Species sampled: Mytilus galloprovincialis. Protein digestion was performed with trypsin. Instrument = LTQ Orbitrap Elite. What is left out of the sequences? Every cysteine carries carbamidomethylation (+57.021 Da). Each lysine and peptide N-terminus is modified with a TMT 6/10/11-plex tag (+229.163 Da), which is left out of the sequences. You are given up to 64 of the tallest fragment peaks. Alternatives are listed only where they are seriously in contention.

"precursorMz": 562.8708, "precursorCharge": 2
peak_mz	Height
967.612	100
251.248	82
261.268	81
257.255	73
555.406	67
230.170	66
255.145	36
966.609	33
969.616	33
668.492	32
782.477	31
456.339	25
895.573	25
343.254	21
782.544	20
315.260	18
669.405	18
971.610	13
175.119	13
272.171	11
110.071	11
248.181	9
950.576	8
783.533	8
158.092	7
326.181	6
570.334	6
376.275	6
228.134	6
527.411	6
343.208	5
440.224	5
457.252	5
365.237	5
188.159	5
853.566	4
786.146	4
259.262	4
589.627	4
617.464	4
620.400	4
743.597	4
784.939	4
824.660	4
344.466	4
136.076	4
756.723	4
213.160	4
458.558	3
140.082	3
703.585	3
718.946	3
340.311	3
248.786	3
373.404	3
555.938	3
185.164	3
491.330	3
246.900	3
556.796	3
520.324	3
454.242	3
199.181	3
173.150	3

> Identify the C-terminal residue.
Residue: arginine (R).

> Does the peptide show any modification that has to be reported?
No modifications to list.

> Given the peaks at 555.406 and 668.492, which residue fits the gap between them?
The spacing comes out at 113.086. That corresponds to leucine or isoleucine (L/I), residue mass 113.084.

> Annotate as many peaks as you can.
175.119,y1 +R
272.171,y2 +P
343.208,y3 +A
457.252,y4 +N
570.334,y5 +I
669.405,y6 +V
343.254,b1 +L
456.339,b2 +L
555.406,b3 +V
668.492,b4 +I
853.566,b6 +NA
158.092,y1-NH3
255.145,y2-NH3
326.181,y3-NH3
440.224,y4-NH3
315.260,a1
527.411,a3
230.170,whole tag

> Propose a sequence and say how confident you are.
LLVINAPR
Probability: 99%
Also possible: none in contention

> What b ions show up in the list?
b1, b2, b3, b4 and b6.